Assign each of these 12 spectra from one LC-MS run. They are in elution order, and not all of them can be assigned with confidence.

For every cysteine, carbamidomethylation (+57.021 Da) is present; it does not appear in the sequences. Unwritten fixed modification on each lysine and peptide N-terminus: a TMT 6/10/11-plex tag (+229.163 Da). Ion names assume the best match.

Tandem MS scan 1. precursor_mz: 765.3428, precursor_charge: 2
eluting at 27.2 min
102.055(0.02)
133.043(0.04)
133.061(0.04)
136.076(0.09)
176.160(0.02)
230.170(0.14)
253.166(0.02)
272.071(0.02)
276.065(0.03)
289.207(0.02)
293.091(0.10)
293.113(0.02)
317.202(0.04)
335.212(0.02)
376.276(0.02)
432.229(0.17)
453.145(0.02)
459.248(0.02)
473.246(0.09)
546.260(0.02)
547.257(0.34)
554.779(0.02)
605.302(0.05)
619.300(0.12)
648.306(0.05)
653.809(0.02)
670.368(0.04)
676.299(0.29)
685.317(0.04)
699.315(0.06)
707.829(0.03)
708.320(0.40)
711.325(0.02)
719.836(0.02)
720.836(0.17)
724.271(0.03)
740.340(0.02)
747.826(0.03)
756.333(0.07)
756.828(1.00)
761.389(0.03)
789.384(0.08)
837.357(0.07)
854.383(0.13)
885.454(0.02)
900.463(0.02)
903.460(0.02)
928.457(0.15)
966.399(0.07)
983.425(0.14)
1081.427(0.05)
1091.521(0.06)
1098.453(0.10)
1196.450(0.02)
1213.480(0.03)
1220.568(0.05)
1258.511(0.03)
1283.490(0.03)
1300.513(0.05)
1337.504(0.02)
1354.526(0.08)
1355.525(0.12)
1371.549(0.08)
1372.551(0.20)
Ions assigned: 133.061: y1, 293.091: y2, 854.383: y6, 983.425: y7, 1098.453: y8, 1213.480: y9, 317.202: b1, 432.229: b2, 547.257: b3, 676.299: b4, 789.384: b5, 473.246: b6^2+, 554.779: b7^2+, 619.300: b8^2+, 699.315: b9^2+, 276.065: y2-17, 724.271: y5-17, 837.357: y6-17, 966.399: y7-17, 1081.427: y8-17, 1196.450: y9-17, 928.457: b6-17, 1091.521: b7-17, 546.260: b7-17^2+, 1220.568: b8-17, 289.207: a1, 648.306: a4, 761.389: a5, 756.333: prec-18^2+, 756.828: prec-17^2+, 293.113: int YE, 453.145: int YEC, 102.055: imm(E), 133.043: imm(C(cam)), 136.076: imm(Y), 230.170: whole tag
ID: SDDEIRYECN [secure, 99%]
Modified residues: only the fixed ones
Precursor error: +2.9 ppm
Intensity explained: 70%

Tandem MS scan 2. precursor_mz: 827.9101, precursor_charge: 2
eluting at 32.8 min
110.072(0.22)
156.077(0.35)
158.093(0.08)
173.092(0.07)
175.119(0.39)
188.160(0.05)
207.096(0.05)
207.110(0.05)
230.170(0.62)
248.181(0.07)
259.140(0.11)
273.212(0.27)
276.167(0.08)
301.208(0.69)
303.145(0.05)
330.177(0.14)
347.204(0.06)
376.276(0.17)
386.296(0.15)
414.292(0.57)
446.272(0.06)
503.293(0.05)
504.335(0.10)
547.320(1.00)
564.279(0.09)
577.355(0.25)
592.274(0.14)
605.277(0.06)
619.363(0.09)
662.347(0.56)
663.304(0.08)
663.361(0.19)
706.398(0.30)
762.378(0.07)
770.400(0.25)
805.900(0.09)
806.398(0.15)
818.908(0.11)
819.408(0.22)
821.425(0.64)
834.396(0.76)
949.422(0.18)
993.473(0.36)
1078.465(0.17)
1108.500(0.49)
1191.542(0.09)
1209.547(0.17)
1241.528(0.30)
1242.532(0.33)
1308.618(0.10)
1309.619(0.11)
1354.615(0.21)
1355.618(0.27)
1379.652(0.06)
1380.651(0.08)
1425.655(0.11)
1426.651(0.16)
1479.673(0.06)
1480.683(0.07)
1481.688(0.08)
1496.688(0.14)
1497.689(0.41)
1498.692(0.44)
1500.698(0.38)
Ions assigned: 175.119: y1, 276.167: y2, 347.204: y3, 446.272: y4, 547.320: y5, 662.347: y6, 834.396: y8, 949.422: y9, 1078.465: y10, 1241.528: y11, 1354.615: y12, 301.208: b1, 414.292: b2, 577.355: b3, 706.398: b4, 821.425: b5, 993.473: b7, 1108.500: b8, 1209.547: b9, 1308.618: b10, 1379.652: b11, 158.093: y1-17, 259.140: y2-17, 330.177: y3-17, 1191.542: b9-18, 273.212: a1, 386.296: a2, 818.908: prec-18^2+, 173.092: int AT, 230.170: whole tag, 1242.532: y11 iso1, 1309.619: b10 iso1, 1355.618: y12 iso1, 1380.651: b11 iso1
ID: ALYEDGDDTVATR [secure, 99%]
Modified residues: only the fixed ones
Precursor error: +0.5 ppm
Intensity explained: 69%

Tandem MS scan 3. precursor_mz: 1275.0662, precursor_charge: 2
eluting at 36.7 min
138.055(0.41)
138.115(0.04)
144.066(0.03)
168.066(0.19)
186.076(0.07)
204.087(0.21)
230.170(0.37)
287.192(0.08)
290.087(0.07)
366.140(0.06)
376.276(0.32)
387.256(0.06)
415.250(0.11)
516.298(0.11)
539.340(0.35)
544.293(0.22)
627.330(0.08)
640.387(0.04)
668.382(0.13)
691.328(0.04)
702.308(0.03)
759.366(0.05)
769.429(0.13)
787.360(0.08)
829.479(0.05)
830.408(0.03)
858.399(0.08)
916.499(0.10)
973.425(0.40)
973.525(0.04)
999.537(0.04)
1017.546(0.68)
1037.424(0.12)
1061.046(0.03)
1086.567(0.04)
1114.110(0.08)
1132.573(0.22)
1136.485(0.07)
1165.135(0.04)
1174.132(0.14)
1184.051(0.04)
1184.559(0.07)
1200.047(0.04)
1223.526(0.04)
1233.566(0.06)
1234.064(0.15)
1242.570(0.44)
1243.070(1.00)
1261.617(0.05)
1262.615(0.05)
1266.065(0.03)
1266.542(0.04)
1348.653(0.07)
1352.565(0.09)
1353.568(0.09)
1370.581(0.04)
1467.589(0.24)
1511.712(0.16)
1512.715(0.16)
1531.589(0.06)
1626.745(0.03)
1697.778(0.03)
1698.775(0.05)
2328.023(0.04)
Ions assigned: 376.276: y1, 539.340: y2, 668.382: y3, 769.429: y4, 916.499: y5, 1017.546: y6, 1132.573: y7, 1261.617: y8, 1348.653: y9, 1511.712: y10, 1626.745: y11, 1697.778: y12, 287.192: b1, 415.250: b2, 544.293: b3, 691.328: b4, 1037.424: b7, 1531.589: b11, 999.537: y6-18, 627.330: b4-64, 787.360: b5-64, 858.399: b6-64, 973.425: b7-64, 1136.485: b8-64, 1223.526: b9-64, 1352.565: b10-64, 1467.589: b11-64, 387.256: a2, 516.298: a3, 1242.570: prec-64^2+, 1266.065: prec-17^2+, 230.170: whole tag, 1243.070: prec-64^2+ iso1, 1262.615: y8 iso1, 1353.568: b10-64 iso1, 1512.715: y10 iso1, 1698.775: y12 iso1
ID: GQEM(ox)CADYSEN(deam)TFTEYK with an M+1 precursor [probable, 90%]
Modified residues: oxidation on M4 and deamidation on N11
Intensity explained: 75%

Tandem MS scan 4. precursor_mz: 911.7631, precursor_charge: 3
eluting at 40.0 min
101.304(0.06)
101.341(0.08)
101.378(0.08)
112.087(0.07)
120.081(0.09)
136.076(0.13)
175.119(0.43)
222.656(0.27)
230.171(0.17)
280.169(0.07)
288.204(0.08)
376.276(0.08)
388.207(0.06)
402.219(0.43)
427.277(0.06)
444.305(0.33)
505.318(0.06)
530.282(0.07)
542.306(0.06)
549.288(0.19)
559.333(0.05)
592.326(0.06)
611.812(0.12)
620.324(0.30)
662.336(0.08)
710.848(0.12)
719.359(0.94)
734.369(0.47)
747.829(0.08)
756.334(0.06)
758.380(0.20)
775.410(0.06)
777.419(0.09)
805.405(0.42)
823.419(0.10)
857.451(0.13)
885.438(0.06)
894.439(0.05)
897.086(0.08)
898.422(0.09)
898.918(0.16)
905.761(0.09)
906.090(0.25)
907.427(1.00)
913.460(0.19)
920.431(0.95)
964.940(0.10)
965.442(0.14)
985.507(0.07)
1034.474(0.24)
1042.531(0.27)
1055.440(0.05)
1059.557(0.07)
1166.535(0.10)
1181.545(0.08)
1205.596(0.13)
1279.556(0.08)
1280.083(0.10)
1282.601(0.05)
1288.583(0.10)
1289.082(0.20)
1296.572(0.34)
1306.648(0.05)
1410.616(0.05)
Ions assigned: 175.119: y1, 444.305: y3, 222.656: y3^2+, 559.333: y4, 280.169: y4^2+, 775.410: y6, 388.207: y6^2+, 1059.557: y9, 530.282: y9^2+, 611.812: y10^2+, 662.336: y11^2+, 719.359: y12^2+, 907.427: y15^2+, 964.940: y16^2+, 1166.535: y20^2+, 402.219: b2, 549.288: b3, 620.324: b4, 734.369: b5, 805.405: b6, 920.431: b7, 1034.474: b8, 1181.545: b9, 1296.572: b10, 1410.616: b11, 1280.083: b21^2+, 427.277: y3-17, 542.306: y4-17, 758.380: y6-17, 857.451: y7-17, 985.507: y8-17, 1042.531: y9-17, 1205.596: y10-17, 1306.648: y11-17, 710.848: y12-17^2+, 898.422: y15-18^2+, 898.918: y15-17^2+, 1279.556: b10-17, 592.326: a4, 905.761: prec-18^3+, 906.090: prec-17^3+, 112.087: imm(R-17), 120.081: imm(F), 136.076: imm(Y), 230.171: whole tag, 965.442: y16^2+ iso1
ID: GDFANAN(deam)NFDNTYGQVSEDLRR [secure, 99%]
Modified residues: deamidation on N7
Precursor error: +1.7 ppm
Intensity explained: 86%

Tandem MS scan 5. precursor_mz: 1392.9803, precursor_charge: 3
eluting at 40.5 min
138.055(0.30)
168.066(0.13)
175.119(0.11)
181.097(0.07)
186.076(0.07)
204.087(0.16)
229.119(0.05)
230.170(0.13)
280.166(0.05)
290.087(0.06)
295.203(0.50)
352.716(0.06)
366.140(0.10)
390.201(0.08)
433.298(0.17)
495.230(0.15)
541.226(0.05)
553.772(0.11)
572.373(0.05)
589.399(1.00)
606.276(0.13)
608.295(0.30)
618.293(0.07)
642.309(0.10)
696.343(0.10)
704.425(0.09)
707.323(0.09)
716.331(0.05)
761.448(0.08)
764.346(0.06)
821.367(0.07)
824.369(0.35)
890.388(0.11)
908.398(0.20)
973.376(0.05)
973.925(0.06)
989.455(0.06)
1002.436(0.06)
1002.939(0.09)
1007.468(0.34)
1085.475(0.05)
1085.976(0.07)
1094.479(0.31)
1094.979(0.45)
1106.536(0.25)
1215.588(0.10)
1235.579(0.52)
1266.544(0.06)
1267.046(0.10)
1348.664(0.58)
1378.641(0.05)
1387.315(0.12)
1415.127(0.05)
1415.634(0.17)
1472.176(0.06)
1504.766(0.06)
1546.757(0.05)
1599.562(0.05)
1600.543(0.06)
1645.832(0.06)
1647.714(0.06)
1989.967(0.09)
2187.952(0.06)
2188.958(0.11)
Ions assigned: 433.298: y2, 696.343: b11^2+, 1504.766: b12, 1378.641: b25-17^2+, 230.170: whole tag
ID: RCSETGGSVVELPTVSQEPSGPSDSETDCMYGNGK with an M+1 precursor [outside chance, 35%]; else RCSETGGSVVELPTVSQEPSGPSDSETDCMYGN(deam)GK [outside chance, 15%]; else something else [uncertain, 50%]
Deamidation and a 13C precursor both add about 1 Da.

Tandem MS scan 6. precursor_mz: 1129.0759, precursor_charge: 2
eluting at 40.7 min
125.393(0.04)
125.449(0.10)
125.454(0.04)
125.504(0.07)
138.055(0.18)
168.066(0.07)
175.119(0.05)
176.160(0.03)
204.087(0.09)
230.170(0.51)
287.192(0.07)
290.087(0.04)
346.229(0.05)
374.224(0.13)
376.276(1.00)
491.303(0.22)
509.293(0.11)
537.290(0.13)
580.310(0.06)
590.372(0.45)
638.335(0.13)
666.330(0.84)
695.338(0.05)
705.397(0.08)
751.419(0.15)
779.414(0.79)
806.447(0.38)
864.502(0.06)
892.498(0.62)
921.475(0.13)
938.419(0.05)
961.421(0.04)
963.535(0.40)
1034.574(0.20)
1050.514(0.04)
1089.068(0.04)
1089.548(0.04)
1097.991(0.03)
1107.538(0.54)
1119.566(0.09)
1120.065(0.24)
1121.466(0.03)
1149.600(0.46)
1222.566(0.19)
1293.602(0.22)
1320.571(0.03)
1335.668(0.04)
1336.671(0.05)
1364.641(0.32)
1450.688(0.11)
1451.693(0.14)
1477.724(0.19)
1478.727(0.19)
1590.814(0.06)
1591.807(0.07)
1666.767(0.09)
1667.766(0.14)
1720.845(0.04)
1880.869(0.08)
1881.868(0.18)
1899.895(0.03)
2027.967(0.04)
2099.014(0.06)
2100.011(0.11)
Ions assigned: 376.276: y1, 491.303: y2, 590.372: y3, 705.397: y4, 806.447: y5, 921.475: y6, 1050.514: y7, 1107.538: y8, 1222.566: y9, 1293.602: y10, 1364.641: y11, 1477.724: y12, 1590.814: y13, 287.192: b1, 374.224: b2, 537.290: b3, 666.330: b4, 779.414: b5, 892.498: b6, 963.535: b7, 1034.574: b8, 1149.600: b9, 1335.668: b11, 1450.688: b12, 1666.767: b14, 1880.869: b16, 346.229: a2, 509.293: a3, 638.335: a4, 751.419: a5, 864.502: a6, 1119.566: prec-18^2+, 1120.065: prec-17^2+, 230.170: whole tag, 1336.671: b11 iso1, 1451.693: b12 iso1, 1478.727: y12 iso1, 1591.807: y13 iso1, 1667.766: b14 iso1, 1881.868: b16 iso1
ID: GSYEIIAAN(deam)GEDTDVDK with an M+1 precursor [probable, 90%]
Modified residues: deamidation on N9
Intensity explained: 88%

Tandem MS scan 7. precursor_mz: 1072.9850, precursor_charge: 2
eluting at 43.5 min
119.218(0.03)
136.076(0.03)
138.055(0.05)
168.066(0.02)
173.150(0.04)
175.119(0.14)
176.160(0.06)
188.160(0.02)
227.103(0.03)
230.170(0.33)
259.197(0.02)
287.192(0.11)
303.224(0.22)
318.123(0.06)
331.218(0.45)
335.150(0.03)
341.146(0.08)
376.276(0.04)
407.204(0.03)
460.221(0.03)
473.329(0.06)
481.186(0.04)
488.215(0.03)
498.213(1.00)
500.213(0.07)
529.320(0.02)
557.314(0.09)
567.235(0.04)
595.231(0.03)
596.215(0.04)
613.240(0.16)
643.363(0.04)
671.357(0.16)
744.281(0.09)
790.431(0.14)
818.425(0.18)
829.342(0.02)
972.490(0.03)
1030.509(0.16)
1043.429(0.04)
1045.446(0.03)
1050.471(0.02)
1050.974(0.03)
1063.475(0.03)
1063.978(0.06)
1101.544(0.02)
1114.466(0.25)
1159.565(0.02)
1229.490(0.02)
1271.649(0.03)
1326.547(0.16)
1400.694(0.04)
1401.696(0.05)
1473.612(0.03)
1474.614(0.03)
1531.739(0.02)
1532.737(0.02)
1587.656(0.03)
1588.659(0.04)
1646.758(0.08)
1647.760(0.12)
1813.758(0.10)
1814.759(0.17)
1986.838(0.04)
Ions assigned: 175.119: y1, 335.150: y2, 498.213: y3, 613.240: y4, 744.281: y5, 1043.429: y8, 1114.466: y9, 1229.490: y10, 1326.547: y11, 1473.612: y12, 1587.656: y13, 1813.758: y15, 331.218: b1, 557.314: b3, 671.357: b4, 818.425: b5, 1030.509: b7, 1101.544: b8, 1271.649: b10, 1400.694: b11, 1531.739: b12, 1646.758: b13, 318.123: y2-17, 481.186: y3-17, 595.231: y4-18, 596.215: y4-17, 303.224: a1, 529.320: a3, 643.363: a4, 790.431: a5, 1063.475: prec-18^2+, 1063.978: prec-17^2+, 227.103: int PE, 341.146: int PEN, 488.215: int PENF, 136.076: imm(Y), 230.170: whole tag, 1401.696: b11 iso1, 1474.614: y12 iso1, 1532.737: b12 iso1, 1588.659: y13 iso1, 1647.760: b13 iso1, 1814.759: y15 iso1
ID: TPENFPDAGLEMN(deam)YCR with an M+1 precursor [probable, 90%]
Modified residues: deamidation on N13
Intensity explained: 86%

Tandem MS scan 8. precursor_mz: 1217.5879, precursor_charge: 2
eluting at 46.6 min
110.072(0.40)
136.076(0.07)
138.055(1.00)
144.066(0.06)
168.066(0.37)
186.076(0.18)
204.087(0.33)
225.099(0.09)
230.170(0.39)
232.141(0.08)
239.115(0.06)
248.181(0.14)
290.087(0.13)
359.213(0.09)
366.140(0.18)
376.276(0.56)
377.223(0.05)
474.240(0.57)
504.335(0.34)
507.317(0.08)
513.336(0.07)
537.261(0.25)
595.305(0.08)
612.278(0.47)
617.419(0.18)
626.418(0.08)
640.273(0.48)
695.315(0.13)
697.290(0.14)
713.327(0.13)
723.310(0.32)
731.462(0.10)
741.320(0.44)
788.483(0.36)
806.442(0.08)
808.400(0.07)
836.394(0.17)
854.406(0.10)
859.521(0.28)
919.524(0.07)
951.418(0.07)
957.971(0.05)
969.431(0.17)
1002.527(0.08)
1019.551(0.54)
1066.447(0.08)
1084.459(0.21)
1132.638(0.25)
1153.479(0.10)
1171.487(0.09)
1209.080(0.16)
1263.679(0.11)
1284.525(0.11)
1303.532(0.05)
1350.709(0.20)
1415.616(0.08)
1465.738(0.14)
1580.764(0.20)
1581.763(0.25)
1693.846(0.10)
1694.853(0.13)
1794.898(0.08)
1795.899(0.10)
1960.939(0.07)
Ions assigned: 376.276: y1, 507.317: y2, 806.442: y5, 919.524: y6, 1960.939: y15, 359.213: b1, 474.240: b2, 1209.080: prec-17^2+, 136.076: imm(Y), 230.170: whole tag
ID: EN(deam)GCFQ(deam)QSGYLLNNAMK [outside chance, 20%]; else EN(deam)GCFQQ(deam)SGYLLNNAMK [outside chance, 15%]; else something else [favoured, 65%]
The fragments leave the site open.

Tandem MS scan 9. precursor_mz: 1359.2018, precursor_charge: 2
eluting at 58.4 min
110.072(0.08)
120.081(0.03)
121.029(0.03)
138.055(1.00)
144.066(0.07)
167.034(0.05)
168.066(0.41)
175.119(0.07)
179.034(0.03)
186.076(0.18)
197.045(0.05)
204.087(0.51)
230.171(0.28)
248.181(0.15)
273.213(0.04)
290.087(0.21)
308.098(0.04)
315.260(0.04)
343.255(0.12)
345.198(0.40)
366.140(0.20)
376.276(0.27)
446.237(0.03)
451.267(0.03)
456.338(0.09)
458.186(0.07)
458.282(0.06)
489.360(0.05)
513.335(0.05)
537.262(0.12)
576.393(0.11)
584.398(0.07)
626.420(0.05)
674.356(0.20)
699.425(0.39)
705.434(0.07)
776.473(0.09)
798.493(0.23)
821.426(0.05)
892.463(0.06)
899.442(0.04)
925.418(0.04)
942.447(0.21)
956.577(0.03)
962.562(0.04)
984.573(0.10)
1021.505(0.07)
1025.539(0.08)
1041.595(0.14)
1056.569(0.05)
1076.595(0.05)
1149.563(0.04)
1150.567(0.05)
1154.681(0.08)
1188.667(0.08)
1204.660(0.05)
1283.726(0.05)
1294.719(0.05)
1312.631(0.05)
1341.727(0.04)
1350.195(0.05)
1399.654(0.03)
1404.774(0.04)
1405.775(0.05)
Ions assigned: 376.276: y1, 489.360: y2, 576.393: y3, 705.434: y4, 776.473: y5, 1076.595: y7, 1204.660: y8, 1404.774: y10, 345.198: b1, 458.282: b2, 674.356: b4, 821.426: b5, 892.463: b6, 1021.505: b7, 1149.563: b8, 1312.631: b9, 1399.654: b10, 1350.195: prec-17^2+, 120.081: imm(F), 230.171: whole tag, 1150.567: b8 iso1, 1405.775: y10 iso1
ID: N(deam)ITDFAEQYSIQNWAESIK with an M+1 precursor [probable, 90%]
Modified residues: deamidation on N1
Intensity explained: 29%

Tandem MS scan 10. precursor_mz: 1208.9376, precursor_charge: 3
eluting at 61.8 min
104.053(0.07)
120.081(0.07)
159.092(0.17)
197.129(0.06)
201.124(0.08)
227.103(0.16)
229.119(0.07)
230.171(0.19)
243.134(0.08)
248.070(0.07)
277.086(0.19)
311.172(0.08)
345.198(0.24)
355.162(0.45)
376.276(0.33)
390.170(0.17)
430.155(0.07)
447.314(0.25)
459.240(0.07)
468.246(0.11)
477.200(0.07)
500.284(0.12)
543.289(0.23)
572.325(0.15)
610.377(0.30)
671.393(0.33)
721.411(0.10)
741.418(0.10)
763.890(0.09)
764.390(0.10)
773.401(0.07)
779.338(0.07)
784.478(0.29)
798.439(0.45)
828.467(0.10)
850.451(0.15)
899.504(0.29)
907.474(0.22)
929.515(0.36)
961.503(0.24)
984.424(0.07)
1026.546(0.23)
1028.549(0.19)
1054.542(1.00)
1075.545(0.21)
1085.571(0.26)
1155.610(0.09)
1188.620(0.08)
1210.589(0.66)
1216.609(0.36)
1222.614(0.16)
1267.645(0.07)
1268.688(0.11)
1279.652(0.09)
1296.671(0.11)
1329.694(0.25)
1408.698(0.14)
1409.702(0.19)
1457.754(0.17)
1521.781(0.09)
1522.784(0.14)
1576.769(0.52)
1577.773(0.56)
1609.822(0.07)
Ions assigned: 376.276: y1, 447.314: y2, 610.377: y3, 741.418: y4, 798.439: y5, 961.503: y6, 1075.545: y7, 1222.614: y8, 1576.769: y11, 345.198: b1, 459.240: b2, 572.325: b3, 671.393: b4, 784.478: b5, 899.504: b6, 1028.549: b7, 1085.571: b8, 355.162: int PEQ, 468.246: int LPEQ, 779.338: int PEQFNY, 104.053: imm(M), 120.081: imm(F), 230.171: whole tag, 1577.773: y11 iso1
ID: N(deam)NIVLDEGM(ox)LQSLMELPEQFNYGMYAK with an M+2 precursor [probable, 85%]; else something else [outside chance, 15%]
Modified residues: deamidation on N1 and oxidation on M9
Intensity explained: 47%

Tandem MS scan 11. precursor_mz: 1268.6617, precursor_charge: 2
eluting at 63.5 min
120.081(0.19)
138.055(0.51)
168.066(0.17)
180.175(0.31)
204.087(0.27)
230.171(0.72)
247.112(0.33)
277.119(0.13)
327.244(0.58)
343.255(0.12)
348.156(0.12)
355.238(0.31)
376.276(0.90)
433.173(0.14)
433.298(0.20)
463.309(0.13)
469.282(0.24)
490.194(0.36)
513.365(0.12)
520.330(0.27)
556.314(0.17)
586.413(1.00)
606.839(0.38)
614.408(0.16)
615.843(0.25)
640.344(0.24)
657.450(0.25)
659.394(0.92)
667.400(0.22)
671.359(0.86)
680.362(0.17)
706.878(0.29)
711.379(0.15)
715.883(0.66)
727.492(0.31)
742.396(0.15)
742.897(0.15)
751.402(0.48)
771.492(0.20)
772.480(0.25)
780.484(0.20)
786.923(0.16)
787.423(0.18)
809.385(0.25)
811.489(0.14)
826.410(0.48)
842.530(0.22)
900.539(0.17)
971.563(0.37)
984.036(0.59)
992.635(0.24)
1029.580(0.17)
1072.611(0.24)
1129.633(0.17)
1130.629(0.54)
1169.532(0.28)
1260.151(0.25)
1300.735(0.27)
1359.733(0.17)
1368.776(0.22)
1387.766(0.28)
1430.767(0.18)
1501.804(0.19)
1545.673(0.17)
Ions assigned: 247.112: y2, 513.365: b3, 614.408: b4, 727.492: b5, 842.530: b6, 971.563: b7, 1072.611: b8, 1129.633: b9, 1359.733: b11, 1430.767: b12, 1501.804: b13, 586.413: a4, 1260.151: prec-17^2+, 120.081: imm(F), 230.171: whole tag
ID: AVLTIDETGTEAAAATVFEAVPM [probable, 90%]
Modified residues: only the fixed ones
Precursor error: +4.2 ppm
Intensity explained: 24%

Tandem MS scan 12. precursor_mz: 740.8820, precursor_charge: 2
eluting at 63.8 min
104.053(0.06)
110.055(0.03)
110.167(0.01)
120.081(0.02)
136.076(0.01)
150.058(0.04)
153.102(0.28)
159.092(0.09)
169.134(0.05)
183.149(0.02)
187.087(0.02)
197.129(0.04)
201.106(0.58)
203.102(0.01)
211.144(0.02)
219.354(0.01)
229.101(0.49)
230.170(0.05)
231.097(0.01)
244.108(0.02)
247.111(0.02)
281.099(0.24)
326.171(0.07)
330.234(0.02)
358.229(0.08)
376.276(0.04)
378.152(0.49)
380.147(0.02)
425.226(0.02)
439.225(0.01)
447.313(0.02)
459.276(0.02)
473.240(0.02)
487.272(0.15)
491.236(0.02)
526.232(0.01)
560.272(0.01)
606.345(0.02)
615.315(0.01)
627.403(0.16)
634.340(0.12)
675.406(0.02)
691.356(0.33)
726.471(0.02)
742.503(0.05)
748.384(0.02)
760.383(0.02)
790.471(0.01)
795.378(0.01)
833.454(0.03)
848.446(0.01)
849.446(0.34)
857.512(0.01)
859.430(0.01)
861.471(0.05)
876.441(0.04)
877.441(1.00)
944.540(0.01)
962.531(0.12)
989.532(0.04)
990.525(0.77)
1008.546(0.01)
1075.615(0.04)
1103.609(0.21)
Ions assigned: 150.058: y1, 281.099: y2, 378.152: y3, 491.236: y4, 358.229: b1, 487.272: b2, 634.340: b3, 691.356: b4, 877.441: b5, 990.525: b6, 1103.609: b7, 859.430: b5-18, 330.234: a1, 459.276: a2, 606.345: a3, 849.446: a5, 962.531: a6, 1075.615: a7, 183.149: int IP-28, 201.106: int PM-28, 211.144: int IP, 229.101: int PM, 244.108: int GW, 104.053: imm(M), 120.081: imm(F), 159.092: imm(W), 230.170: whole tag
ID: QEFGWIIPMM [secure, 99%]
Modified residues: only the fixed ones
Precursor error: +2.5 ppm
Intensity explained: 81%

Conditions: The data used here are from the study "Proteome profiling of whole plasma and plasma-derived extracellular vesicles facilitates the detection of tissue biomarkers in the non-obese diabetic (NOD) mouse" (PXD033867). Organism of origin: Mus musculus. The sample: strain: NOD; fraction: HiRIEF fraction 02. Protein digestion was performed with trypsin. Setup: Q Exactive HF, HCD.